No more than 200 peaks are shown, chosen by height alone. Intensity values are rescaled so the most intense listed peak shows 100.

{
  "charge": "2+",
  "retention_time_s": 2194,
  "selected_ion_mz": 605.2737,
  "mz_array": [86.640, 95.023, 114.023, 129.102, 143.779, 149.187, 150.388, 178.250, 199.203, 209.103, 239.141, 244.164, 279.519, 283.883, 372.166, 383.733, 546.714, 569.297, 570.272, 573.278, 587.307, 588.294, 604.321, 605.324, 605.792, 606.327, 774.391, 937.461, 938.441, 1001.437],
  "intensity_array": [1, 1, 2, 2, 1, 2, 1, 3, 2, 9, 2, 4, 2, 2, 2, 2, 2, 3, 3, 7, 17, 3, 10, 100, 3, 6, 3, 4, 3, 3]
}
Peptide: AHYQM[Oxidation]ATM[Oxidation]PK
ID confidence: 0.90
Elemental formula: C51H80N14O16S2
Calculated monoisotopic mass: 1208.5318 Da
Mass error: +0.9 ppm
Explained intensity: 14%
Bonds covered: 3 of 9
Observed mass: 1208.533 Da
Marked peaks:
* 244.164 = y2 +PK
* 1001.437 = y8
* 209.103 = b2 +AH
* 372.166 = b3 +Y
* 129.102 = y1-18
* 573.278 = precursor-64^2

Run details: Proteins were proteolysed with trypsin. Precursor fragmentation: HCD.